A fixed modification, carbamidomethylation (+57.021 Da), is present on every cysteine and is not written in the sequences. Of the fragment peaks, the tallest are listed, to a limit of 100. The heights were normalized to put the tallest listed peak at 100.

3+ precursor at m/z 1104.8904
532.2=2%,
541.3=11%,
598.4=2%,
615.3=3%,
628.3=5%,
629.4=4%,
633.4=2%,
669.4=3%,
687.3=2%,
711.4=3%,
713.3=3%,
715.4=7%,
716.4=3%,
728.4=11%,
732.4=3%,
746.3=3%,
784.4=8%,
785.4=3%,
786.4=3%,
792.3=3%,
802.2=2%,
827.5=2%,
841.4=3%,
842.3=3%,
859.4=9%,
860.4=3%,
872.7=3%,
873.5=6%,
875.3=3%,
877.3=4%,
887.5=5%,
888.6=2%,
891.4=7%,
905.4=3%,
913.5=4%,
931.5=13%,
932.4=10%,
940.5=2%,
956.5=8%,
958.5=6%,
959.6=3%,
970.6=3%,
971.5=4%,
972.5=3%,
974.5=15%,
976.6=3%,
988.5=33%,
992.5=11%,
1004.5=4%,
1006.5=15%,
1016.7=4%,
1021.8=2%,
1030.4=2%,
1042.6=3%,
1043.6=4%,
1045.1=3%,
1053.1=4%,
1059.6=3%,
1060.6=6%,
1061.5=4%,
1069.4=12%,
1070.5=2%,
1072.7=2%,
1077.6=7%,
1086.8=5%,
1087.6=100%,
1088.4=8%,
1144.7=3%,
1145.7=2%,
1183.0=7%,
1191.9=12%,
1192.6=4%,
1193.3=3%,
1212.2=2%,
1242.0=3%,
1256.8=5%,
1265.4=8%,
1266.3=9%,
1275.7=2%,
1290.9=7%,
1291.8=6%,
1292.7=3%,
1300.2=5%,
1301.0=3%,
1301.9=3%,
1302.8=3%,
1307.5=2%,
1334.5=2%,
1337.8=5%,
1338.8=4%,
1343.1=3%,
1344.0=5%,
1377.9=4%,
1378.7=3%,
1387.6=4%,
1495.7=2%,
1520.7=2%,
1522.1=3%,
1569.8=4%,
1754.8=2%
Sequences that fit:
#1 GGLWAEVAFPAAATGAVAGAGGGAGTGAETASSPAVVR [90%]
Formula: C144H226N42O48
Calculated monoisotopic mass: 3311.6535 Da
Error: -1.2 ppm
Taxon: Chlamydomonas reinhardtii
Residues the ladder does not order: G1-V7, P10-G27, A28-E29, T30-A31, P34-R38
Fragment ions:
mz,ion
1087.6,y11
931.5,b9
1191.9,y29++
541.3,y5
1088.4,y11 isotope
1265.4,y30++
784.4,b8
715.4,y7
628.3,y6
887.5,y9
713.3,b7
785.4,b8 isotope
716.4,y7 isotope
888.6,y9 isotope

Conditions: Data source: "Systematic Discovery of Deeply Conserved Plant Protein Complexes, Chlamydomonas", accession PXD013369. This sample is of Chlamydomonas reinhardtii origin. Conditions of this sample: run type: fraction series; material: whole cells; fraction: 50. Digestion protease: trypsin. Fragmentation by CID. Fragment masses are of low resolution, good to about 0.5 m/z.